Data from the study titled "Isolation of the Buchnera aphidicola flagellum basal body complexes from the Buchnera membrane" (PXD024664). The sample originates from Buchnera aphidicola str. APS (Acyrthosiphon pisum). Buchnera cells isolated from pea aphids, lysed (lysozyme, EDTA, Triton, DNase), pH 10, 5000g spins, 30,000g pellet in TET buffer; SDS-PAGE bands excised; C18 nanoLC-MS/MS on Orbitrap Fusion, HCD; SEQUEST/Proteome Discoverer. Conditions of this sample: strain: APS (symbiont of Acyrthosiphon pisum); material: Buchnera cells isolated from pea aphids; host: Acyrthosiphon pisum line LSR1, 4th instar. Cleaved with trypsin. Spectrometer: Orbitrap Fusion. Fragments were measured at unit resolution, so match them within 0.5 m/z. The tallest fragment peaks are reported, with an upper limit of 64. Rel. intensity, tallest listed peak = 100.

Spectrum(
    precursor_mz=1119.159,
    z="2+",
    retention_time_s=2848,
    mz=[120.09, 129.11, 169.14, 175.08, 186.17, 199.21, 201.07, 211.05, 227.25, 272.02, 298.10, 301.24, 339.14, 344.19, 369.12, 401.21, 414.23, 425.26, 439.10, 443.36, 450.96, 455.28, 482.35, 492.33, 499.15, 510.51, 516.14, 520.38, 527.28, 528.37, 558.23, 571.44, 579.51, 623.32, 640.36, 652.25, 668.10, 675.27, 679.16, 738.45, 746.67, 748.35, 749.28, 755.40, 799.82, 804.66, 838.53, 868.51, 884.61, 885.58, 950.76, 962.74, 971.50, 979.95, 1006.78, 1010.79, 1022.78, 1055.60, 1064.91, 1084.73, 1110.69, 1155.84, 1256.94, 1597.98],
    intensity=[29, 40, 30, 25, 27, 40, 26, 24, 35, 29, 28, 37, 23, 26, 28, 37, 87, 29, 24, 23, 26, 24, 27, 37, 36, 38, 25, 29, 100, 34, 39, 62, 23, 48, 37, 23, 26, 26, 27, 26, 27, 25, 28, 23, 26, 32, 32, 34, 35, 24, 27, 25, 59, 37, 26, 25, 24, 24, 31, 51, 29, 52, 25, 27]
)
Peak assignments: y5+ 571.44, y8+ +GQK 884.61, y9+ +S 971.50, y10+ +I 1084.73, y11+ +A 1155.84, y12+ +T 1256.94, y15+ +LDL 1597.98, y15++ 799.82, b2+ +IL 227.25, b5+ +DNA 527.28, b6+ +I 640.36, b8+ +LD 868.51, y1-H2O+ 129.11, y3-NH3+ 344.19, b6-NH3+ 623.32, a2+ 199.21, b5+ 13C 528.37, y8+ 13C 885.58
Suggested sequence: ILDNAILDLTAISGQKPLITK
Posterior probability: 0.99
Modified residues: none; Monoisotopic mass: 2236.3042 Da; Share of listed intensity explained: 36%; Bonds covered: 10 of 20; Measured neutral mass: 2236.303 Da; Order not shown by the fragments: D3-A5, L7-D8, G14-K16, P17-K21